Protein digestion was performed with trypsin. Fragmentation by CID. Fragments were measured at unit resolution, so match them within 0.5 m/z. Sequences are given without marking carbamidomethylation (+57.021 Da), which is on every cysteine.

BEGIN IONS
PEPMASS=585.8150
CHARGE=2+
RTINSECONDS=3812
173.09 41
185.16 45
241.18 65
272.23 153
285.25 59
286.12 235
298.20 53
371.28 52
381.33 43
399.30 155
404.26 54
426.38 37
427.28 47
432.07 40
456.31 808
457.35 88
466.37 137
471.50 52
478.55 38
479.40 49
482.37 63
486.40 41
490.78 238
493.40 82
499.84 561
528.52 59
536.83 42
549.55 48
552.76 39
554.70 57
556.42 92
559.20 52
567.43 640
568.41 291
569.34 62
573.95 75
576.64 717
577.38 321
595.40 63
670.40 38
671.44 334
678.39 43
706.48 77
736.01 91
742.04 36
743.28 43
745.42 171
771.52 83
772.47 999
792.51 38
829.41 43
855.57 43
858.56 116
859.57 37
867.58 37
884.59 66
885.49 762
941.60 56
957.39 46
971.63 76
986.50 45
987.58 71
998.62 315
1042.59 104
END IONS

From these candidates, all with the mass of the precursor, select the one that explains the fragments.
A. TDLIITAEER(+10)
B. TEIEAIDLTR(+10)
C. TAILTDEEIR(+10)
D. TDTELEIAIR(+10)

Result: C, TAILTDEEIR(+10). Count of matched b and y ions: 3 for A, 6 for B, 13 for C and 5 for D.

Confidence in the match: 0.99
Labelled peaks:
772.47 y6
885.49 y7
576.64 precursor-H2O++
499.84 y8++
671.44 y5
998.62 y8
490.78 y8-H2O++
286.12 b3
399.30 b4
556.42 y4
482.37 b5-H2O
298.20 y2
371.28 a4
427.28 y3
986.50 b9
185.16 y1
855.57 b8-H2O
381.33 b4-H2O
173.09 b2
867.58 y7-H2O